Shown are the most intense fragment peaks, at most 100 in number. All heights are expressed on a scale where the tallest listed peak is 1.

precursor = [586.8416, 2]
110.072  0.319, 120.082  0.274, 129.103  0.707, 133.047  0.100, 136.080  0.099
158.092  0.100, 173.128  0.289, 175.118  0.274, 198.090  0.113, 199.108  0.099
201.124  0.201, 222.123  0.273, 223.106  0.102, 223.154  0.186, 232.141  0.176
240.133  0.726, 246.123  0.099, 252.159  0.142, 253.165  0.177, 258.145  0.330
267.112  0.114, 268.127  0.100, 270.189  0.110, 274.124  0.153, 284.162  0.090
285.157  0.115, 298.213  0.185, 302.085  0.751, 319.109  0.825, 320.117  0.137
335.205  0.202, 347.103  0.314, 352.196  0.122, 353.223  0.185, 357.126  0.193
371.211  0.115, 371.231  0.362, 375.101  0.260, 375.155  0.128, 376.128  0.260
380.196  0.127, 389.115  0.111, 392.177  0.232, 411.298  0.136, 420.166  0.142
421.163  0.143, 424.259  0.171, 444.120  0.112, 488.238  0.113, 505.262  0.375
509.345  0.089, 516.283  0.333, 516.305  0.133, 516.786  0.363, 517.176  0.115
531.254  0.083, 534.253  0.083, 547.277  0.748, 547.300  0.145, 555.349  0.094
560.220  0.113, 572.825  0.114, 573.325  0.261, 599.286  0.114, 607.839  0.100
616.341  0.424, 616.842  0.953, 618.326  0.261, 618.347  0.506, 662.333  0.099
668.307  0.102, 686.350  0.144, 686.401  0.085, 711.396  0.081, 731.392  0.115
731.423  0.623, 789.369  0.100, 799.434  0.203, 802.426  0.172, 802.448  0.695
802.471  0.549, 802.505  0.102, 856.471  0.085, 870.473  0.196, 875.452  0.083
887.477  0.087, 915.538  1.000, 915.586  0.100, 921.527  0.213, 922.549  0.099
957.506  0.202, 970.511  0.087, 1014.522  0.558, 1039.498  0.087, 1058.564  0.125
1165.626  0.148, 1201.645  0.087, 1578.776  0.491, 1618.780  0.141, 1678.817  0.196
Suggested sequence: EKIAILLC[Carbamidomethyl]GR, confident, 99%
Monoisotopic mass: 1171.6747 Da | Mass error: -5.2 ppm | Share of listed intensity explained: 26% | Backbone bonds with an ion: 8 of 9 | Observed mass: 1171.669 Da | Residues the ladder does not order: E1-K2
Annotation: 175.118 [y1], 232.141 [y2], 392.177 [y3], 505.262 [y4], 618.347 [y5], 731.423 [y6], 802.471 [y7], 915.538 [y8], 258.145 [b2], 371.231 [b3], 555.349 [b5], 158.092 [y1-NH3], 240.133 [b2-H2O], 353.223 [b3-H2O], 424.259 [b4-H2O], 298.213 [int. IAI], 411.298 [int. IAIL]

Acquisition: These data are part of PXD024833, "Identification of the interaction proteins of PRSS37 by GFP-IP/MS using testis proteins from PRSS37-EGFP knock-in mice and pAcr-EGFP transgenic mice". Biological source: Mus musculus. The study seeks interaction partners of the testis serine protease PRSS37. GFP immunoprecipitations from testis lysates of PRSS37-EGFP knock-in heterozygous mice (three) were compared with those from pAcr-EGFP transgenic mice (three), which served as negative controls for nonspecific binding to anti-GFP beads. Experimental condition: material: testis; genotype: PRSS37-EGFP knock-in heterozygous; extract: anti-GFP immunoprecipitation. Proteins were digested with trypsin. Acquisition was done on TripleTOF 5600.